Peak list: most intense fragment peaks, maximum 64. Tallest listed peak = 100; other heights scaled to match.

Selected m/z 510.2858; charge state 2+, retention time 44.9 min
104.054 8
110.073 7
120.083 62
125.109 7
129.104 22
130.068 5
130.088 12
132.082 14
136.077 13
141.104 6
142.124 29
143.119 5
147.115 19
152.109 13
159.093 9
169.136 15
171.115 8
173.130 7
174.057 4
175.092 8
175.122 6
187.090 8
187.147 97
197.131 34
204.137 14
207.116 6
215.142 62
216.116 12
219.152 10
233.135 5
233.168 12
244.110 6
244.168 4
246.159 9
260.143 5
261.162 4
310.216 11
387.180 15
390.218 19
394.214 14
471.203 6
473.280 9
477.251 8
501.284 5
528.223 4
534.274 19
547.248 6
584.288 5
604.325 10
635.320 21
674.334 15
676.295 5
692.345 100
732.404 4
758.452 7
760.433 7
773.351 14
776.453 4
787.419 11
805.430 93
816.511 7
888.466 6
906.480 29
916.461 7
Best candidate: LTLGTGSWGK, confident
Modified residues: none
Chemical formula: C46H74N12O14
Precursor mass error: +12.1 ppm
Intensity explained: 63%
Backbone bonds with an ion: 9 of 9
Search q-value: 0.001
Protein: Aldehyde-alcohol dehydrogenase (adhE, A0AB35G039)
Position in protein: 441-450
Precursor neutral mass: 1018.557 Da
Stretches of unproven order: none
Assignments:
104.054 8 n/a
110.073 7 n/a
120.083 62 n/a
125.109 7 n/a
129.104 22 y1-H2O
130.068 5 n/a
130.088 12 y1-NH3
132.082 14 n/a
136.077 13 n/a
141.104 6 n/a
142.124 29 n/a
143.119 5 internal LG-CO
147.115 19 y1
152.109 13 n/a
159.093 9 immonium W
169.136 15 n/a
171.115 8 internal LG
173.130 7 n/a
174.057 4 n/a
175.092 8 n/a
175.122 6 n/a
187.090 8 n/a
187.147 97 a2
197.131 34 b2-H2O
204.137 14 y2
207.116 6 n/a
215.142 62 b2
216.116 12 internal WG-CO
219.152 10 n/a
233.135 5 n/a
233.168 12 n/a
244.110 6 internal WG
244.168 4 n/a
246.159 9 n/a
260.143 5 n/a
261.162 4 n/a
310.216 11 b3-H2O
387.180 15 n/a
390.218 19 y3
394.214 14 y8-H2O(2+)
471.203 6 n/a
473.280 9 n/a
477.251 8 y4
501.284 5 prec-H2O(2+)
528.223 4 n/a
534.274 19 y5
547.248 6 n/a
584.288 5 n/a
604.325 10 n/a
635.320 21 y6
674.334 15 y7-H2O
676.295 5 n/a
692.345 100 y7
732.404 4 n/a
758.452 7 n/a
760.433 7 n/a
773.351 14 n/a
776.453 4 n/a
787.419 11 y8-H2O
805.430 93 y8
816.511 7 n/a
888.466 6 y9-H2O
906.480 29 y9
916.461 7 n/a

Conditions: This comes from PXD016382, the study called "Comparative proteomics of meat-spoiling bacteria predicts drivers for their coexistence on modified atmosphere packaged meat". Recorded for this sample: material: bacterial cells; medium: meat simulation medium; time: exponential growth phase. Digestion was done with trypsin. Spectra were acquired by HCD fragmentation; the instrument was Q Exactive HF-X.